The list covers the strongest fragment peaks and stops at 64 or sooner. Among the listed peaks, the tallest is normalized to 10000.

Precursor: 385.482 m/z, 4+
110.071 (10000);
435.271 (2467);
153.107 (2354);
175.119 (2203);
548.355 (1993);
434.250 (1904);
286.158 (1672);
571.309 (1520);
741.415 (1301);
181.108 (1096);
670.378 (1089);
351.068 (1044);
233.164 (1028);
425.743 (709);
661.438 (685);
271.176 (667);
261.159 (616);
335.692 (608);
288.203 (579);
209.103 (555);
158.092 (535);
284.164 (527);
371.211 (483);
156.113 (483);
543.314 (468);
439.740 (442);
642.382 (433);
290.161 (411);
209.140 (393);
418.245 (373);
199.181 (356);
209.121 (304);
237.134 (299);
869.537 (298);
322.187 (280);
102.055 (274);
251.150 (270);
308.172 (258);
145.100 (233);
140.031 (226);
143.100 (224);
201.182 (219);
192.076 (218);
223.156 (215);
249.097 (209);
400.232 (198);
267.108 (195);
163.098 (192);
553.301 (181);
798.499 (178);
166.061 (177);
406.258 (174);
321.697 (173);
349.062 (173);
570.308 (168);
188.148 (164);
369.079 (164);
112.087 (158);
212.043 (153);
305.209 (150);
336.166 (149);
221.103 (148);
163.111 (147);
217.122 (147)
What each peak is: 175.119 (y1), 288.203 (y2), 435.271 (y3), 548.355 (y4), 661.438 (y5), 798.499 (y6), 869.537 (y7), 434.250 (b1), 571.309 (b2), 286.158 (b2++), 670.378 (b3), 335.692 (b3++), 741.415 (b4), 371.211 (b4++), 439.740 (b5++), 158.092 (y1-NH3), 271.176 (y2-NH3), 418.245 (y3-NH3), 553.301 (b2-H2O), 406.258 (a1), 543.314 (a2), 642.382 (a3), 181.108 (internal AH-CO), 209.103 (internal AH), 209.140 (internal HV-CO), 223.156 (internal HL-CO), 233.164 (internal LF-CO), 237.134 (internal HV), 251.150 (internal HL), 261.159 (internal LF), 308.172 (internal HVA), 322.187 (internal AHL), 102.055 (imm(E)), 110.071 (imm(H)), 112.087 (imm(R-NH3)), 305.209 (tag ion)
Candidates, best first:
- (+304.21)-EHVAHLLFLR | very strong, 99%
Mods: an iTRAQ 8-plex tag on the N-terminus
Formula: C65[13C]7H115N20[15N]O16
Calculated monoisotopic mass: 1537.9036 Da
Bond coverage: 9 of 9
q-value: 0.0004
Protein match: Alpha-1-acid glycoprotein 2 (ORM2, P19652)
Protein positions: 114-123
Organism: Homo sapiens
Neutral mass: 1537.899 Da

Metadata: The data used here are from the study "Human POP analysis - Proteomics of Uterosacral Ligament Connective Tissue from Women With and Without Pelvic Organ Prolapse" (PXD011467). The sample originates from Homo sapiens. Sample conditions: material: uterosacral ligament connective tissue. Peptides were produced with trypsin as the protease. Run on Q Exactive.